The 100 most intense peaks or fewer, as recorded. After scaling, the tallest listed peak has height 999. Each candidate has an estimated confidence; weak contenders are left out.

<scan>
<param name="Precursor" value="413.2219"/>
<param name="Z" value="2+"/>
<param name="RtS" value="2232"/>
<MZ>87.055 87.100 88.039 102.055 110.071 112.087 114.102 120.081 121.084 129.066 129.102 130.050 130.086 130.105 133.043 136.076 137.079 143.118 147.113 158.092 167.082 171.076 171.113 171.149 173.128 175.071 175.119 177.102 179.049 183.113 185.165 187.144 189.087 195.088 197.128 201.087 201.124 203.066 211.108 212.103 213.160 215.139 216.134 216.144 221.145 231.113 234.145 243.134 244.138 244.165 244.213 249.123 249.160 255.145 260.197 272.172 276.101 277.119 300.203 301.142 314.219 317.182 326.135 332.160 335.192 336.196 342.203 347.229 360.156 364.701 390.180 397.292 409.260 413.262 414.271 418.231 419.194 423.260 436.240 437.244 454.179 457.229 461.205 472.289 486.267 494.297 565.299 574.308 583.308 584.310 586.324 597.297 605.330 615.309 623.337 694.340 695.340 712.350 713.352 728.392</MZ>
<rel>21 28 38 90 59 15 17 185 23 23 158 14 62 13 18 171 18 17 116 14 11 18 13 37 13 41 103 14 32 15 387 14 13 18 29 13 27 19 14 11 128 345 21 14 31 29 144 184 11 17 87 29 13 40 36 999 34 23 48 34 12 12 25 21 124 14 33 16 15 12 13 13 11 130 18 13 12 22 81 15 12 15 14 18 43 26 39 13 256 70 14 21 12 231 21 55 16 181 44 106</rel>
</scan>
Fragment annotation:
* 147.113 = y1
* 234.145 = y2
* 335.192 = y3
* 436.240 = y4
* 583.308 = y5
* 712.350 = y6
* 243.134 = b2
* 129.102 = y1-H2O
* 130.086 = y1-NH3
* 216.134 = y2-H2O
* 317.182 = y3-H2O
* 418.231 = y4-H2O
* 565.299 = y5-H2O
* 694.340 = y6-H2O
* 215.139 = a2
* 102.055 = immonium E
* 120.081 = immonium F
* 121.084 = immonium F iso1
* 130.105 = y1-H2O iso1
* 216.144 = a2 iso1
* 244.138 = b2 iso1
* 336.196 = y3 iso1
* 437.244 = y4 iso1
* 584.310 = y5 iso1
* 695.340 = y6-H2O iso1
* 713.352 = y6 iso1
Peptide call: LEFTTSK
Conf.: 98%
Calculated monoisotopic mass: 824.4280 Da
Precursor error: +1.5 ppm
Observed mass: 824.429 Da

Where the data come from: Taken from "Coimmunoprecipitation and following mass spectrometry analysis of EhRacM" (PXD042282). This sample is of Entamoeba histolytica HM-1:IMSS origin. The study asks which proteins bind the Rho small GTPase EhRacM, a negative regulator of macropinocytosis in Entamoeba histolytica. HA-tagged EhRacM and an empty HA vector (mock) were expressed in trophozoites, crosslinked, and immunoprecipitated with anti-HA. Three independent co-IP pairs were analysed by shotgun proteomics. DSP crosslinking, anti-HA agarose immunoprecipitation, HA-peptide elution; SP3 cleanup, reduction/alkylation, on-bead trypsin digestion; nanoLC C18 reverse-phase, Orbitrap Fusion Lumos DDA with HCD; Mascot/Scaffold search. Sample conditions: strain: HM-1:IMSS; material: trophozoites; genotype: HA-EhRacM overexpression; treatment: DSP crosslinking; medium: BIS medium; extract: anti-HA co-immunoprecipitation eluate. The proteins had been digested by trypsin. Analysis was carried out on Orbitrap Fusion Lumos.